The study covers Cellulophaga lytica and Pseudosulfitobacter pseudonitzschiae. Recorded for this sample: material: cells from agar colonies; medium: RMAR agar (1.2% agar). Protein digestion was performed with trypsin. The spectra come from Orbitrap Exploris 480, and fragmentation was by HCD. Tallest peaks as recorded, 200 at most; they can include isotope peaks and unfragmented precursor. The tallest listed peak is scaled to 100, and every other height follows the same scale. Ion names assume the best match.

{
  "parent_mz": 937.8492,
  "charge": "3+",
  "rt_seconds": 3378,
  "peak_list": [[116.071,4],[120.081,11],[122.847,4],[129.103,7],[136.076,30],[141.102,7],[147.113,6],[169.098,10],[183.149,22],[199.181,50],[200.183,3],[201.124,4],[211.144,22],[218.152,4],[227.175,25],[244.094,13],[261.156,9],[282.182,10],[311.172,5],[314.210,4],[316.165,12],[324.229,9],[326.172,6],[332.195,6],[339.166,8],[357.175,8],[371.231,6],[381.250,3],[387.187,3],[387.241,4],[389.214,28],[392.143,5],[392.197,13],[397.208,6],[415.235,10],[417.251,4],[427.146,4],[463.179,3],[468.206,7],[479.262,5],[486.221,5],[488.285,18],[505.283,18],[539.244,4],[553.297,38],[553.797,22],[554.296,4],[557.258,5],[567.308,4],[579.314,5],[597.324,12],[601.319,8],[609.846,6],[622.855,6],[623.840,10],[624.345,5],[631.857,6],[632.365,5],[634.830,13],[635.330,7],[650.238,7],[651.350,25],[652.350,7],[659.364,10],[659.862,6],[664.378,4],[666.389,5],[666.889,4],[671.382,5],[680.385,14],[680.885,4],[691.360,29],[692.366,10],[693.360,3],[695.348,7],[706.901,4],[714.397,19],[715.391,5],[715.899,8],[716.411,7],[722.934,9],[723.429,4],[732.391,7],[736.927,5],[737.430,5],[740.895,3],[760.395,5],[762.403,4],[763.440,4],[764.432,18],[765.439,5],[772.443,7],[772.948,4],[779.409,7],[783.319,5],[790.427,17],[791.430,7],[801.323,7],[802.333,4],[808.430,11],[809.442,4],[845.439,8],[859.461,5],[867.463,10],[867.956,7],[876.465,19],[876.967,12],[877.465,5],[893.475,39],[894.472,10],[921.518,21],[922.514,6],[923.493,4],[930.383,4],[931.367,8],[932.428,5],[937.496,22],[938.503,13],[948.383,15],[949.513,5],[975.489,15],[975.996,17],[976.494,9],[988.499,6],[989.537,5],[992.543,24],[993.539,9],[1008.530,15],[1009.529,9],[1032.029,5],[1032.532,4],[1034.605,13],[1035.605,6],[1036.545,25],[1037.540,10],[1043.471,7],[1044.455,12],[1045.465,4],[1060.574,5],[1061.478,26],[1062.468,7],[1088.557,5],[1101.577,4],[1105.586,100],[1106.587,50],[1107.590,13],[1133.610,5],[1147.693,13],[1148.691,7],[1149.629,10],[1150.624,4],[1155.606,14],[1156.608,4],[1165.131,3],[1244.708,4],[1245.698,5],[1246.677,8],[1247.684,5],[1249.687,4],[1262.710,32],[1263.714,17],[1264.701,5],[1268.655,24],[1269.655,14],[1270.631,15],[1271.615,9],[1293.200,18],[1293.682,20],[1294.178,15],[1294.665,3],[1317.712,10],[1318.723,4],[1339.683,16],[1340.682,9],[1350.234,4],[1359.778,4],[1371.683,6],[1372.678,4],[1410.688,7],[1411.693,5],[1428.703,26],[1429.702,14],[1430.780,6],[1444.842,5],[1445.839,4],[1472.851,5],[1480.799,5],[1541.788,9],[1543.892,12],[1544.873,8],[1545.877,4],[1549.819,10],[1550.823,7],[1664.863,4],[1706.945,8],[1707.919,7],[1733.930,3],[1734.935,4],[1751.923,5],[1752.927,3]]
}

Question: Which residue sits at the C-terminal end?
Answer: Residue: lysine (K).

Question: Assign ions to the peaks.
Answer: y1 +K 147.113, y2 +N 261.156, y3 +M 392.197, y4 +L 505.283, y5 +W 691.360, y6 +V 790.427, y8 +AF 1008.530, y9 +P 1105.586, y9(2+) 553.297, y10 +Y 1268.655, y10(2+) 634.830, y11 +A 1339.683, y13 +PL 1549.819, y14 +D 1664.863, y22(2+) 1249.687, y23(2+) +S 1293.200, b2 +IL 227.175, b3 +S 314.210, b4 +G 371.231, b9 921.518, b10 +L 1034.605, b11 +I 1147.693, b12 +D 1262.710, b12(2+) 631.857, b13 +P 1359.778, b13(2+) 680.385, b14 +L 1472.851, b14(2+) 736.927, b15 +A 1543.892, b15(2+) 772.443, b16 +Y 1706.945, y1-18 129.103, y9-17 1088.557, y20-18(2+) 1155.606, b12-18 1244.708, b12-17 1245.698, b12-18(2+) 622.855, b13-18(2+) 671.382, b15-18(2+) 763.440, a2 199.181, internal PA-28 141.102, internal PA 169.098, internal PL-28 183.149, internal LS 201.124, internal PL 211.144, internal PLA 282.182, internal PAF 316.165, internal IDP 326.172, internal DPLA 397.208, internal PAFV 415.235, internal HLID 479.262, internal PAFVWL 714.397, imm(F) 120.081, imm(Y) 136.076, a2 iso1 200.183, y9(2+) iso1 553.797, y9(2+) iso2 554.296, y10(2+) iso1 635.330, b13(2+) iso1 680.885, y5 iso1 692.366, b14(2+) iso1 737.430, b15(2+) iso1 772.948, y6 iso1 791.430, b9 iso1 922.514, y8 iso1 1009.529, b10 iso1 1035.605, y9 iso1 1106.587, y9 iso2 1107.590, b11 iso1 1148.691, b12 iso1 1263.714, y10 iso1 1269.655, y11 iso1 1340.682, y13 iso1 1550.823

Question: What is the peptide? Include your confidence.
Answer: ILSGLSNVHLIDPLAYPAFVWLMNK, probability 99%

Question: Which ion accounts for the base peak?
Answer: m/z 1105.586 is identified as y9, representing the last 9 residues (PAFVWLMNK), charge 1+.

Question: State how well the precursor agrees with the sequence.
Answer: That is an error of +2.3 ppm, since the calculated m/z is 937.8471.

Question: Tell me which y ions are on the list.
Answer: y1, y2, y3, y4, y5, y6, y8, y9, y10, y11, y13, y14, y22 and y23.